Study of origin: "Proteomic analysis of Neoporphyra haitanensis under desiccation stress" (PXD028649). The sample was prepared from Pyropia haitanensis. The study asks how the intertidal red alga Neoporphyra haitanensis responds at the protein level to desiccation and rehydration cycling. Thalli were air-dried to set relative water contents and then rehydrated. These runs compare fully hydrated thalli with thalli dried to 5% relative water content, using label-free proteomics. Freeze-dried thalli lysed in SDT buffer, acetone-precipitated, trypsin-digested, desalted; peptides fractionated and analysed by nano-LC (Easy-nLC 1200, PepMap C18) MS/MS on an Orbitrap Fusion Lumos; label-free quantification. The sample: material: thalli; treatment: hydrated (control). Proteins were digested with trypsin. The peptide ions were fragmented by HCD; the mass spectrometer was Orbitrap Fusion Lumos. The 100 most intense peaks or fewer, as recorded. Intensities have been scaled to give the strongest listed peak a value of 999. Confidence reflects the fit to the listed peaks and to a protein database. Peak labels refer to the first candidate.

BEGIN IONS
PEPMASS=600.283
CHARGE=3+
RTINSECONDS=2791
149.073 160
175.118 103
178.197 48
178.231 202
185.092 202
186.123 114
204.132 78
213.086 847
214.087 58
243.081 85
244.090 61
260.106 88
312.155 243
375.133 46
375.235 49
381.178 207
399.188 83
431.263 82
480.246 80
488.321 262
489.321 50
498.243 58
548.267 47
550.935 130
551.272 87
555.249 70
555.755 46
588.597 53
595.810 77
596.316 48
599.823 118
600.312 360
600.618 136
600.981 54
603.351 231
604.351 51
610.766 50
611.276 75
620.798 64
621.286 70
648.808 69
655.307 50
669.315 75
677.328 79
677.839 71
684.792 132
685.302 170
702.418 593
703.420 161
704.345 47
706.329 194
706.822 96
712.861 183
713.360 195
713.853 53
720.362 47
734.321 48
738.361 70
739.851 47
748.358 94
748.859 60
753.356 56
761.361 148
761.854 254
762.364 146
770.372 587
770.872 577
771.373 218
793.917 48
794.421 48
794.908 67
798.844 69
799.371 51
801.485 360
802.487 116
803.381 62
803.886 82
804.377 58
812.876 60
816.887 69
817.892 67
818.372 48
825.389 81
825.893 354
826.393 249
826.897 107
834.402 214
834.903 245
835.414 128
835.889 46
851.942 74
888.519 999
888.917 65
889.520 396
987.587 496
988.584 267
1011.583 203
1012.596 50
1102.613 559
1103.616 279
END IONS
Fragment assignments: y(2)-H2O at 186.123 | y(2) at 204.132 | b(2)-NH3 at 243.081 | b(2) at 260.106 | b(3) at 375.133 | y(4) at 431.263 | y(12)++ at 620.798 | y(13)++ at 677.328 | y(14)-NH3++ at 704.345 | y(14)++ at 712.861 | y(14)++ iso1 at 713.360 | y(15)-H2O++ at 761.361 | y(15)-NH3++ at 761.854 | y(15)++ at 770.372 | y(15)++ iso1 at 770.872 | y(15)++ iso2 at 771.373 | y(16)-H2O++ at 825.389 | y(16)-NH3++ at 825.893 | y(16)-NH3++ iso1 at 826.393 | y(16)-NH3++ iso2 at 826.897 | y(16)++ at 834.402 | y(16)++ iso1 at 834.903
Plausible peptides: {"MQDAITSVINAADVQGK + a calcium ion in place of two protons (+37.947 Da) (site open)": 0.90}
Observed mass: 1797.827 Da